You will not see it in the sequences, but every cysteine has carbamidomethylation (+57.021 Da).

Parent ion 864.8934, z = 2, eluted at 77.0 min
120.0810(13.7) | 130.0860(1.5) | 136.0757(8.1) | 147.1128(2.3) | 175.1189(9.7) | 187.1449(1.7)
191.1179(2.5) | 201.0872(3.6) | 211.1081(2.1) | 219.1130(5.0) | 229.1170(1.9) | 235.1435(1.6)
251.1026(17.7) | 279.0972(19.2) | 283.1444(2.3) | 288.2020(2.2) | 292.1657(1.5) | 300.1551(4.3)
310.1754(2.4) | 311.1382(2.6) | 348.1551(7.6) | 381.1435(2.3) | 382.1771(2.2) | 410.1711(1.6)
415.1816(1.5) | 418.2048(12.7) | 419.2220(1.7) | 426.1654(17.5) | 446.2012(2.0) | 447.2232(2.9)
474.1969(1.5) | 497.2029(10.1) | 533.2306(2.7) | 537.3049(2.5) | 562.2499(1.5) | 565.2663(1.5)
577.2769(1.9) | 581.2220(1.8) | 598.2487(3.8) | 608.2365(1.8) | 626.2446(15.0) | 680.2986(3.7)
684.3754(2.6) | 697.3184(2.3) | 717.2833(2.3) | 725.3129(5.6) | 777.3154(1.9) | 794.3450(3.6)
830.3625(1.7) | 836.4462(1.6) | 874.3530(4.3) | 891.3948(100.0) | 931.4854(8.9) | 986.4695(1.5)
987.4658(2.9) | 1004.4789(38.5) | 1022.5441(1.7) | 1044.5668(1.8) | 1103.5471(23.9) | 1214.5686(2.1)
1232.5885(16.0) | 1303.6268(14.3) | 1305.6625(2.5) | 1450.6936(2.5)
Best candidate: DYFAEVLPNFDQDR
Chance of being right: 99%
PTMs: none
Chemical formula: C78H109N19O26
Precursor error: -4.0 ppm
Taxon: Segatella baroniae
Residues whose order the peaks leave open: D1-Y2, Q12-D13
Annotation:
y(1) 175.1189
y(3) 418.2048
y(4) 533.2306
y(5) 680.2986
y(6) 794.3450
y(7) 891.3948
y(7)++ 446.2012
y(8) 1004.4789
y(9) 1103.5471
y(10) 1232.5885
y(11) 1303.6268
y(12) 1450.6936
b(2) 279.0972
b(3) 426.1654
b(4) 497.2029
b(5) 626.2446
b(6) 725.3129
y(6)-NH3 777.3154
y(8)-H2O 986.4695
y(10)-H2O 1214.5686
b(5)-H2O 608.2365
a(2) 251.1026
a(5) 598.2487
a(6) 697.3184
FA-CO internal 191.1179
AE internal 201.0872
EV-H2O internal 211.1081
FA internal 219.1130
EV internal 229.1170
YF-CO internal 283.1444
AEV internal 300.1551
YF internal 311.1382
FAE internal 348.1551
YFA internal 382.1771
FAEV internal 447.2232
PNFD internal 474.1969
PNFDQD internal 717.2833
F immonium 120.0810
Y immonium 136.0757

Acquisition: Biological source: Segatella baroniae B14. Prevotella bryantii B14 was grown anaerobically with or without monensin (ethanol vehicle control) and sampled over 72 h for label-free proteomics. The design compares monensin-treated and control cultures across time points, with triplicate cultures. Sample details: strain: B14; material: cells; medium: M2-B. Protein digestion was performed with trypsin. Acquired on Q Exactive HF with HCD.